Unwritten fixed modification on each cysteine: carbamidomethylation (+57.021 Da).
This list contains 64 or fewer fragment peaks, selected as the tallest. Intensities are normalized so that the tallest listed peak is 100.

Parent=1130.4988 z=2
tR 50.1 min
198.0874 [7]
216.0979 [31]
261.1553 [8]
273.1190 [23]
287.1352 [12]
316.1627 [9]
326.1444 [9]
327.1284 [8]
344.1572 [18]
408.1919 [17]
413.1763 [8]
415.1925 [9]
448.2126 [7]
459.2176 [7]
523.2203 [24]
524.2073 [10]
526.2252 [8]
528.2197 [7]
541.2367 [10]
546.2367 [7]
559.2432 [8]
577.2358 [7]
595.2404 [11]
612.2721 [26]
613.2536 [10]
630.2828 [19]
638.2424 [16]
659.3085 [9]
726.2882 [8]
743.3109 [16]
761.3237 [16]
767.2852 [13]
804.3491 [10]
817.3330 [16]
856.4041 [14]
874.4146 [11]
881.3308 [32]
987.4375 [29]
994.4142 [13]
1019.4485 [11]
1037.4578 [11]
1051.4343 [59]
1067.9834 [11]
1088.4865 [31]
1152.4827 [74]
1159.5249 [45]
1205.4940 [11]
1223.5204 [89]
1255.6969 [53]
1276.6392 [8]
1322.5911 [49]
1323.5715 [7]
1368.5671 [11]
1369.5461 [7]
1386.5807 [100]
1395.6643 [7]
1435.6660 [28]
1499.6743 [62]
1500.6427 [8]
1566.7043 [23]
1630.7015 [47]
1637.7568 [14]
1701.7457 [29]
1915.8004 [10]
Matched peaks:
261.1553,y2 +NK
408.1919,y3 +M[Oxidation]
523.2203,y4 +D
638.2424,y5 +D
767.2852,y6 +E
881.3308,y7 +N
994.4142,y8 +L
1051.4343,y9 +G
1152.4827,y10 +T
1223.5204,y11 +A
1386.5807,y12 +Y
1499.6743,y13 +L
1630.7015,y14 +M
1701.7457,y15 +A
216.0979,b2 +SQ
273.1190,b3 +G
344.1572,b4 +A
559.2432,b6 +SQ
630.2828,b7 +A
761.3237,b8 +M
874.4146,b9 +L
459.2176,y4-CH4SO
817.3330,y7-CH4SO
987.4375,y9-CH4SO
1088.4865,y10-CH4SO
1159.5249,y11-CH4SO
1322.5911,y12-CH4SO
1368.5671,y12-H2O
1369.5461,y12-NH3
1435.6660,y13-CH4SO
1566.7043,y14-CH4SO
1637.7568,y15-CH4SO
198.0874,b2-H2O
326.1444,b4-H2O
327.1284,b4-NH3
413.1763,b5-H2O
541.2367,b6-H2O
613.2536,b7-NH3
743.3109,b8-H2O
856.4041,b9-H2O
316.1627,a4
287.1352,int(ASQ)
Sequences that fit:
1. SQGASQAMLYATGLNEDDM[Oxidation]NK (almost certain, 99%)
PTMs: oxidation on M19
Molecular formula: C91H146N26O37S2
Bonds covered: 17 of 20
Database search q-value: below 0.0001
Neutral mass: 2258.983 Da
Order taken from the database: S1-Q2, S5-Q6, N20-K21

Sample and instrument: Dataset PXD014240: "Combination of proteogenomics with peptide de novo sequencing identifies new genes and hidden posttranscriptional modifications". The analysed material came from Sordaria macrospora. Recorded for this sample: strain: R19027 (wild type); genotype: wild type; genome: PRJNA391581; material: mycelium; time: 7 days; medium: BMM liquid medium; method: trypsin digestion, pH 8. Enzyme: trypsin.